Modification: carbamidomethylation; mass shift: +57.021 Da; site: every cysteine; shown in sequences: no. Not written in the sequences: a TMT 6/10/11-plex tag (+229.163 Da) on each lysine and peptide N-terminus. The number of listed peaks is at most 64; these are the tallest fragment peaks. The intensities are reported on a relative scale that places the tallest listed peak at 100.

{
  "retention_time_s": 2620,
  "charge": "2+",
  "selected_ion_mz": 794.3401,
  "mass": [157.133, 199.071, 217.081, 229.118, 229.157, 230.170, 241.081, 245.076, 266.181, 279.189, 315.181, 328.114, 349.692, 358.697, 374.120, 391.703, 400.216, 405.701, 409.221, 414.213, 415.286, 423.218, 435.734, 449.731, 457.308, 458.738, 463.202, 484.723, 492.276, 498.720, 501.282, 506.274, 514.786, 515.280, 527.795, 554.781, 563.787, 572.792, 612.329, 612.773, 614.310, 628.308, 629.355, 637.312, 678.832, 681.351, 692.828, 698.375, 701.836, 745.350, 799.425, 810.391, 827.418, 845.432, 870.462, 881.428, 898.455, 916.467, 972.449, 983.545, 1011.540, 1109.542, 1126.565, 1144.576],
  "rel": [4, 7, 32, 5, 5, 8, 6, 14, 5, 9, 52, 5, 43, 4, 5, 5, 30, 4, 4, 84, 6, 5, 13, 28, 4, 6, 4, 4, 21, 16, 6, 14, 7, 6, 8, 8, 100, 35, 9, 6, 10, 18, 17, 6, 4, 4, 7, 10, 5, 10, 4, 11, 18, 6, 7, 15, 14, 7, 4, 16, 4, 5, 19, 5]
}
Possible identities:
1. ARGDS(ph)EALDEES: 99%
Theoretical neutral mass: 1586.6664 Da
Matched intensity: 52%
Protein match: Hepatoma-derived growth factor-related protein 2 (HDGFL2, Q7Z4V5)
Position in protein: 660-671
Residues the ladder does not order: A1-R2, G3-D4, S5-E6, L8-D9, E10-S12
Peak identities:
217.081 y2-H2O
229.118 int LD
230.170 intact tag
245.076 int DE
374.120 int DEE
414.213 b6-H3PO4^2
449.731 b7-H3PO4^2
457.308 b2
463.202 b6^2
498.720 b7^2
506.274 b8-H3PO4^2
563.787 b9-H3PO4^2
612.329 b4-NH3
612.773 b9^2
628.308 b10-H3PO4^2
629.355 b4
692.828 b11-H3PO4^2
698.375 b5-H3PO4
745.350 precursor-H3PO4^2
827.418 b6-H3PO4
898.455 b7-H3PO4
1011.540 b8-H3PO4
1126.565 b9-H3PO4

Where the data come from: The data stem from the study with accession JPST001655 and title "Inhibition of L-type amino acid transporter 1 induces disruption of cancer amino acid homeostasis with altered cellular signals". The sample analysed here came from Homo sapiens. Sample conditions: material: biliary tract cancer cells; strain: KKU-100; time: 15 min; extract: Fe(III)-IMAC phosphopeptide enrichment. Peptides were generated by digestion with trypsin. Source instrument: Q Exactive.